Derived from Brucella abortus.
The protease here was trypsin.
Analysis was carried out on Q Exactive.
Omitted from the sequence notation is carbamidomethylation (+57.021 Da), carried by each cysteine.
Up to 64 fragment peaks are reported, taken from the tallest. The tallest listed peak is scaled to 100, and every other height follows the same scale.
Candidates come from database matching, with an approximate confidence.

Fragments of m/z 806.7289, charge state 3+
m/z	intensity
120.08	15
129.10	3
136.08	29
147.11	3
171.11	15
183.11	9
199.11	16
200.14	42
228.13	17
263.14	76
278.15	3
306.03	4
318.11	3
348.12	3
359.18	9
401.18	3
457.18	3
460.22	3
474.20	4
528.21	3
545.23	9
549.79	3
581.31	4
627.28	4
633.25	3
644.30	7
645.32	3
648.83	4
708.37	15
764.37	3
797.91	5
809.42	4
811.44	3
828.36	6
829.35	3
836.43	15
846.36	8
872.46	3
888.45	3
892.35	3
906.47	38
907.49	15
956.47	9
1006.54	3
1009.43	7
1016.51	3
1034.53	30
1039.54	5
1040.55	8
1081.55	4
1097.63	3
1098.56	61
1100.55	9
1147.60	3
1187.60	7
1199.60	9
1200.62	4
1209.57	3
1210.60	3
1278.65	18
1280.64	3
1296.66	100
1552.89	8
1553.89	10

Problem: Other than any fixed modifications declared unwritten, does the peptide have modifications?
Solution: No modification to report.

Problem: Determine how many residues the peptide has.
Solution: Peptide length = 21 residues.

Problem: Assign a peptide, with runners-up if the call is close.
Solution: NLMDAVDSYIPTPERPIDQPF
P(correct): 99%

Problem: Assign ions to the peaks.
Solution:
| m/z | ion |
|---|---|
| 120.08 | immonium F |
| 136.08 | immonium Y |
| 171.11 | internal AV |
| 199.11 | internal PT |
| 200.14 | a2 |
| 228.13 | b2 |
| 263.14 | y2 |
| 318.11 | internal MDA |
| 359.18 | b3 |
| 457.18 | b4-NH3 |
| 474.20 | b4 |
| 528.21 | b5-NH3 |
| 545.23 | b5 |
| 549.79 | y9²⁺ |
| 581.31 | internal PTPER |
| 627.28 | b6-NH3 |
| 644.30 | b6 |
| 648.83 | y11²⁺ |
| 708.37 | internal PERPID |
| 828.36 | b8-H2O |
| 829.35 | b8-NH3 |
| 846.36 | b8 |
| 872.46 | y7 |
| 1009.43 | b9 |
| 1098.56 | y9 |
| 1199.60 | y10 |
| 1278.65 | y11-H2O |
| 1296.66 | y11 |